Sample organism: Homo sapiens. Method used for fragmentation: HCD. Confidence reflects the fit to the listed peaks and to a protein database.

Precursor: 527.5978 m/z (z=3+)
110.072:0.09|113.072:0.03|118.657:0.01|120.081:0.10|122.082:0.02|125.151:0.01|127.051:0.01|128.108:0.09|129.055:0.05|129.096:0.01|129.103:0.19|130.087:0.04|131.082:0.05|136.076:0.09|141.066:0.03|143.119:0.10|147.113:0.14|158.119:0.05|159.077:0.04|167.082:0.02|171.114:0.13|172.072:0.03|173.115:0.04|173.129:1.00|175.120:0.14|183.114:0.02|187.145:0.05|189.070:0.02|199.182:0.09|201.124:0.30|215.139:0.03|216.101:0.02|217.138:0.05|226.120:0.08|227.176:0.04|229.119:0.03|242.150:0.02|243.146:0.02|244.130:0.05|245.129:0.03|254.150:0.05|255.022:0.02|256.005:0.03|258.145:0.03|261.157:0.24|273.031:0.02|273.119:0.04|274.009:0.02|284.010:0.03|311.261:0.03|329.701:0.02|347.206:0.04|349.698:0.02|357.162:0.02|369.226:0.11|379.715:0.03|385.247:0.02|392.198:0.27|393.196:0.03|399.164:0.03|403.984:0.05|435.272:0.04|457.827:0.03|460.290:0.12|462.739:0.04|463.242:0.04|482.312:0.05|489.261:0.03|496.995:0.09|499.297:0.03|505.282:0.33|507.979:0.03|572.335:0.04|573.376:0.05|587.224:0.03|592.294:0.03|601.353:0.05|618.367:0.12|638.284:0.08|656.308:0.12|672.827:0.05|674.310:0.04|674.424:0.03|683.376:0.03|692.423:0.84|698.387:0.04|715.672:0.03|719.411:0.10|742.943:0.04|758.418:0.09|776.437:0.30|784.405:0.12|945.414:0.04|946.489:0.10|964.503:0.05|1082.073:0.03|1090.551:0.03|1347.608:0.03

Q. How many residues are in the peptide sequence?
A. Residue count: 17.

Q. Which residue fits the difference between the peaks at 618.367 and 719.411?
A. The step is 101.044; threonine (T) has residue mass 101.048 and matches it.

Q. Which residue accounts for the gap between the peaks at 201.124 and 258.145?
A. Subtraction gives 57.021, which matches the residue mass of glycine (G) (57.021).

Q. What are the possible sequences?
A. SLGGGTGSGMGTLLMNK
Probability: 99%

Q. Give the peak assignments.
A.
173.13 → a2
505.28 → y4
776.44 → y7
201.12 → b2
392.20 → y3
261.16 → y2
129.10 → y1-H2O
147.11 → y1
171.11 → LG internal
656.31 → b9-H2O
618.37 → y5
946.49 → y9-H2O
719.41 → y6
143.12 → LG-CO internal
199.18 → LL-CO internal
964.50 → y9
131.08 → y2 2+
244.13 → y2-NH3
187.15 → TL-CO internal
273.12 → GGGT internal
945.41 → b12-H2O
130.09 → y1-NH3
227.18 → LL internal
159.08 → GT internal
674.31 → b9
258.15 → b3
1090.55 → y11-H2O
172.07 → GGG internal
215.14 → TL internal
379.72 → y7-H2O 2+
141.07 → GT-H2O internal
385.25 → GTLL internal
183.11 → b2-H2O
216.10 → GGT internal
243.15 → y2-H2O
189.07 → GM internal

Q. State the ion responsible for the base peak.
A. m/z 173.129 represents a2, namely the first 2 residues (SL), charge 1+, minus CO.

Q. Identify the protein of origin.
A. Tubulin beta-1 chain (TUBB1, Q9H4B7), residues 138 to 154.